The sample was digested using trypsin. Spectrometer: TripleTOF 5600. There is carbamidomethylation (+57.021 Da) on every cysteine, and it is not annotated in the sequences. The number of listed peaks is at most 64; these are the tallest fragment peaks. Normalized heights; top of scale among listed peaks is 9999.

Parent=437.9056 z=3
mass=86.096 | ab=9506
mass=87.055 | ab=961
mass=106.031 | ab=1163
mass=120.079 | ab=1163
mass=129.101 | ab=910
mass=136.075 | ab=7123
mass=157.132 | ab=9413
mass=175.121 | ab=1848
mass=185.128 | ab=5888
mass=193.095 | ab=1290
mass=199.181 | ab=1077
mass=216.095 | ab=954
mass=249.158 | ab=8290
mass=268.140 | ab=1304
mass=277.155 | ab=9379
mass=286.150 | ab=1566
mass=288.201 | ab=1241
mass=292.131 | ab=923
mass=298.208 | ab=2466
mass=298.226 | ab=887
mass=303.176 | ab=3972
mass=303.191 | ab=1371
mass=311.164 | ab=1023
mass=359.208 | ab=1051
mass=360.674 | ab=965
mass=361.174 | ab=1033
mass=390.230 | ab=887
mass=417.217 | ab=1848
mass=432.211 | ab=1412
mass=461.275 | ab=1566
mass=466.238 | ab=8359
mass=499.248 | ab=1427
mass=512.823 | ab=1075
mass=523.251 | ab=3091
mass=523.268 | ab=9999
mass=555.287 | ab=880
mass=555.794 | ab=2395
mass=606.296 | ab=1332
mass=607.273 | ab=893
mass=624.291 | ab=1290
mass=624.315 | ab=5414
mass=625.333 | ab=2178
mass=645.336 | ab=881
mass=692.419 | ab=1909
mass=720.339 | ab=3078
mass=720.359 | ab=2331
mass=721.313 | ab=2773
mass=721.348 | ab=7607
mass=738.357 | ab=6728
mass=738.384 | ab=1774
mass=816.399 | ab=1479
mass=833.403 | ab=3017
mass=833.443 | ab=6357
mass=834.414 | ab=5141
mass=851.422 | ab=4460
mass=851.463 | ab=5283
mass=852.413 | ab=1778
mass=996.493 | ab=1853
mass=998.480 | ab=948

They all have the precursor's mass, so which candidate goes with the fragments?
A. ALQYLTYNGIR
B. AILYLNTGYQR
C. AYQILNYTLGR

B: AILYLNTGYQR. b and y ions matched: 3 for A, 10 for B and 1 for C.

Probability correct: 0.99
Peak labels: 175.121 y1 +R, 303.176 y2 +Q, 466.238 y3 +Y, 523.268 y4 +G, 624.315 y5 +T, 738.357 y6 +N, 851.422 y7 +L, 185.128 b2 +AI, 298.208 b3 +L, 461.275 b4 +Y, 286.150 y2-NH3, 606.296 y5-H2O, 607.273 y5-NH3, 720.339 y6-H2O, 721.313 y6-NH3, 360.674 y6-H2O++, 834.414 y7-NH3, 417.217 y7-H2O++, 996.493 y8-H2O, 499.248 y8-NH3++, 555.287 y9-H2O++, 157.132 a2, 216.095 internal NT, 249.158 internal LY-CO, 277.155 internal LY, 86.096 imm(L/I), 87.055 imm(N), 136.075 imm(Y)